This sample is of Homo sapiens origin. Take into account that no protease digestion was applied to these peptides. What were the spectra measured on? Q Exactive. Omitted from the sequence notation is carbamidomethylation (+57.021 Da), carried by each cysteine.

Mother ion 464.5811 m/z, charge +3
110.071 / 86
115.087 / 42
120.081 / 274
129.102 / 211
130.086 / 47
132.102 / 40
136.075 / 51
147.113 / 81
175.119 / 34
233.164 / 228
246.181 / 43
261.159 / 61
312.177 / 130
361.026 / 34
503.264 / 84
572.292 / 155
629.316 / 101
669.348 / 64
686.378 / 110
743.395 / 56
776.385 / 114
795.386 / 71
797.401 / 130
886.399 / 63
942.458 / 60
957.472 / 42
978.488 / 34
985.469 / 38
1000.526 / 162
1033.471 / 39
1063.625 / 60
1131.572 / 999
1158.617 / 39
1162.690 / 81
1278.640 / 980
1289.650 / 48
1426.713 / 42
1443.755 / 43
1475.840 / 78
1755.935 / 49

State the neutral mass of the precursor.
It is 1390.721 Da, since (m/z − 1.00728) × 3 gives that value.

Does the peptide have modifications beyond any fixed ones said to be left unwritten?
No, none.

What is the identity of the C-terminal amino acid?
The residue is lysine (K).

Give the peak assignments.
{"1131.572": "y_10", "1278.640": "y_11", "120.081": "imm F", "233.164": "a_2", "129.102": "y_1-18", "1000.526": "y_9", "686.378": "b_6-18", "503.264": "y_4", "147.113": "y_1", "261.159": "b_2", "130.086": "y_1-17", "246.181": "y_2"}

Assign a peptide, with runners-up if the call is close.
IFMGRVANPCVK
Estimated confidence: high

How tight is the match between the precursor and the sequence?
The theoretical value, m/z 464.5811, yields a relative error of +0.1 ppm.

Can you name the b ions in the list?
b2.